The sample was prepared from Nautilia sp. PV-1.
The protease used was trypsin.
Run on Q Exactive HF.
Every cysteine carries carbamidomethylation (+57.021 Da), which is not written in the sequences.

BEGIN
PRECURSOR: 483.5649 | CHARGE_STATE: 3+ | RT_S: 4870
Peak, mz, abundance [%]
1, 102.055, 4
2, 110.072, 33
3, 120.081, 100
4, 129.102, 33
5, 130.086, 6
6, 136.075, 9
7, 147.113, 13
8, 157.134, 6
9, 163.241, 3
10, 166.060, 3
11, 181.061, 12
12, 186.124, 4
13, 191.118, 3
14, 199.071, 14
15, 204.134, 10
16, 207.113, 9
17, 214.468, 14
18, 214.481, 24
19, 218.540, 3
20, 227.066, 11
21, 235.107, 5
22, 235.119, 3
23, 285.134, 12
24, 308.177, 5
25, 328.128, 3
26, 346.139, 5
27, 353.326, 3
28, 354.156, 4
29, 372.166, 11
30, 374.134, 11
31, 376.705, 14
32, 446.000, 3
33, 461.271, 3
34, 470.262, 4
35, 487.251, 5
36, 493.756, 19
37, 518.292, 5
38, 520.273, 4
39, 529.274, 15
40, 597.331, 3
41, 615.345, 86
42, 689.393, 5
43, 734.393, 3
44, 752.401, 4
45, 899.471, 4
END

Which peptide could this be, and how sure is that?
EDFASFHPGGSLGK
Reliability: 99%
Also possible: none close

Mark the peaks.
102.06 -> a1 | 110.07 -> H immonium | 120.08 -> F immonium | 129.10 -> y1-18 | 130.09 -> y1-17 | 147.11 -> y1 | 186.12 -> y2-18 | 204.13 -> y2 | 207.11 -> int(SF-28) | 227.07 -> b2-18 | 235.11 -> int(SF) | 235.12 -> int(HP) | 285.13 -> int(FH) | 308.18 -> y7^2+ | 354.16 -> int(SFH-18) | 372.17 -> int(SFH) | 374.13 -> b3-18 | 376.71 -> y8^2+ | 461.27 -> y5 | 493.76 -> y10^2+ | 518.29 -> y6 | 520.27 -> y11-18^2+ | 529.27 -> y11^2+ | 597.33 -> y7-18 | 615.35 -> y7 | 734.39 -> y8-18 | 752.40 -> y8 | 899.47 -> y9

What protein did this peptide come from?
Carbohydrate isomerase, KpsF/GutQ family (NAMH_1590, B9L6I9, Nautilia profundicola), residues 175 to 188.

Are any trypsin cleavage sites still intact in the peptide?
Count: 0.